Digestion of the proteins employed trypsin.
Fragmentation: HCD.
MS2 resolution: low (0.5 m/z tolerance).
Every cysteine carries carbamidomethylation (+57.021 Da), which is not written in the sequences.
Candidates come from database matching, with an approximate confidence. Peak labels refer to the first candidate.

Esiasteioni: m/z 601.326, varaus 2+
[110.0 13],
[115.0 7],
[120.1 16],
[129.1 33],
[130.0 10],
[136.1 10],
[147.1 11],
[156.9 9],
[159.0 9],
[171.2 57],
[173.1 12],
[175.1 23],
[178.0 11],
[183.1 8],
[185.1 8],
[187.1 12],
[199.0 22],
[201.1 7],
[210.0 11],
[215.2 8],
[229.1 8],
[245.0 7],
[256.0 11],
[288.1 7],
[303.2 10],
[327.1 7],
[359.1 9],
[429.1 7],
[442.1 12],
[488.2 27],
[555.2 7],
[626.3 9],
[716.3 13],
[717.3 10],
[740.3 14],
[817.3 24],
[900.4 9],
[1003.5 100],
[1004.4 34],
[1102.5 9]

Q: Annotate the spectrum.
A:
y1-18	156.9
a2	171.2
y1	175.1
b2	199.0
b3	256.0
y2	288.1
y3	359.1
y4	488.2
y6	716.3
y7	817.3
y9	1003.5
y9 isotope	1004.4
y10	1102.5

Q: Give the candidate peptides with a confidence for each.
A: VVGETLDEAIR (confidence 0.99)